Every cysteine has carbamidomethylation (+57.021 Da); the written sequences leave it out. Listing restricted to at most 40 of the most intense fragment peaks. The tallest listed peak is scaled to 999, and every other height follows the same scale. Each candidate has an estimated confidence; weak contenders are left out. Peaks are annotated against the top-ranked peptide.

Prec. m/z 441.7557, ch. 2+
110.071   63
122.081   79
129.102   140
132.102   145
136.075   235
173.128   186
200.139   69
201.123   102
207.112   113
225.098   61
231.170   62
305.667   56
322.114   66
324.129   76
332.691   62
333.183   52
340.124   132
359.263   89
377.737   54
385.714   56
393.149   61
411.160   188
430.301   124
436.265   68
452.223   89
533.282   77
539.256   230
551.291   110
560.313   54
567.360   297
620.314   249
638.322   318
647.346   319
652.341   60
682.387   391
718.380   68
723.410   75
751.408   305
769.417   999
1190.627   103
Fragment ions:
m/z 132.102: y1
m/z 231.170: y2
m/z 359.263: y3
m/z 430.301: y4
m/z 567.360: y5
m/z 682.387: y6
m/z 769.417: y7
m/z 201.123: b2
m/z 652.341: b6
m/z 751.408: b7
m/z 332.691: y6-18^2
m/z 333.183: y6-17^2
m/z 173.128: a2
m/z 723.410: a7
m/z 200.139: AK internal
m/z 322.114: SDH-18 internal
m/z 324.129: DHA internal
m/z 340.124: SDH internal
m/z 411.160: SDHA internal
m/z 436.265: HAKV internal
m/z 452.223: DHAK internal
m/z 110.071: Imm-H
Proposed sequence: ISDHAKVL - 98%
Modifications: none | Elemental formula: C39H67N11O12 | Monoisotopic mass: 881.4971 Da | Mass error: -0.2 ppm | Share of listed intensity explained: 61% | Cleavages seen: 7 of 7 | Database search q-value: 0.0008 | Observed mass: 881.497 Da

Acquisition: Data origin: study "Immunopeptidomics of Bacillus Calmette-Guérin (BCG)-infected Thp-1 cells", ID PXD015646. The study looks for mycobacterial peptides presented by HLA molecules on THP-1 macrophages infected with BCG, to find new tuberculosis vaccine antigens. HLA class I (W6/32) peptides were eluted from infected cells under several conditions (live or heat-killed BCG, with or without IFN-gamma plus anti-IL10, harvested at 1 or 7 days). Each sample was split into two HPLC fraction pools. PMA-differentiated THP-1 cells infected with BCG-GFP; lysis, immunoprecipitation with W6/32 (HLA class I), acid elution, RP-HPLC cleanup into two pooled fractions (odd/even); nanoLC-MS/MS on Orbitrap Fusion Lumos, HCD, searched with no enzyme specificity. Sample details: organism: Homo sapiens infected with Mycobacterium bovis BCG; strain: THP-1; material: macrophage-like cells (PMA-differentiated); treatment: infection with BCG-GFP; extract: HLA class I-bound peptides (W6/32 immunoprecipitation); fraction: pooled odd HPLC fractions. The workflow contained no protease digestion step. Which instrument? Orbitrap Fusion Lumos.